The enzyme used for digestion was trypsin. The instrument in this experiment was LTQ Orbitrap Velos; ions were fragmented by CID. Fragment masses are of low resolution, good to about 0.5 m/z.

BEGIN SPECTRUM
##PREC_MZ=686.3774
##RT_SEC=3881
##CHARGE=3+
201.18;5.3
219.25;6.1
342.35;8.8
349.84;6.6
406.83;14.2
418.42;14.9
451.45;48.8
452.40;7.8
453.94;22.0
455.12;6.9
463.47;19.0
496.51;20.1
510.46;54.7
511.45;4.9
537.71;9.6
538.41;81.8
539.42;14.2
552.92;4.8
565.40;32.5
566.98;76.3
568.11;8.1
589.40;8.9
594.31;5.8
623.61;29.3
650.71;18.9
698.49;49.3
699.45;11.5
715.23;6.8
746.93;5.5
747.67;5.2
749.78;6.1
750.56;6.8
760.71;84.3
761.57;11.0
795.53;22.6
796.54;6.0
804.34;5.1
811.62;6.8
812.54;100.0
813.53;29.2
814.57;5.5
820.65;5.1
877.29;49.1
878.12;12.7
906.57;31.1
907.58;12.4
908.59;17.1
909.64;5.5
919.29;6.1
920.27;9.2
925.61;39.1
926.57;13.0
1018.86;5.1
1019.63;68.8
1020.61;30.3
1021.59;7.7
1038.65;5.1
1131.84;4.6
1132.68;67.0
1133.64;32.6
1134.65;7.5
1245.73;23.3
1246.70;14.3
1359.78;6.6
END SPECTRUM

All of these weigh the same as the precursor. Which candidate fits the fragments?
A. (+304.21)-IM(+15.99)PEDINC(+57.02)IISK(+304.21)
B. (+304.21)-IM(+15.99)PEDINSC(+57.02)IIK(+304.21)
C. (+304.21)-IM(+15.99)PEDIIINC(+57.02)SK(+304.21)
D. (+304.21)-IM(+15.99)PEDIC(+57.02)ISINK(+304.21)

Candidate C. Compare the matched b and y ions: 11 for A, 10 for B, 18 for C and 10 for D.

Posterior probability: 99%
Ion assignments: 349.84 [y3^2]; 406.83 [y4^2]; 418.42 [b1]; 451.45 [y1]; 452.40 [y1+i]; 453.94 [b5^2]; 463.47 [y5^2]; 510.46 [b6^2]; 538.41 [y2]; 539.42 [y2+i]; 565.40 [b2]; 566.98 [b7^2]; 623.61 [b8^2]; 698.49 [y3]; 699.45 [y3+i]; 746.93 [y10^2]; 760.71 [b10^2]; 811.62 [y11-H2O^2]; 812.54 [y4]; 813.53 [y4+i]; 820.65 [y11^2]; 906.57 [b5]; 908.59 [y5-NH3]; 909.64 [y5-NH3+i]; 925.61 [y5]; 926.57 [y5+i]; 1019.63 [b6]; 1020.61 [b6+i]; 1038.65 [y6]; 1132.68 [b7]; 1133.64 [b7+i]; 1245.73 [b8]; 1246.70 [b8+i]; 1359.78 [b9]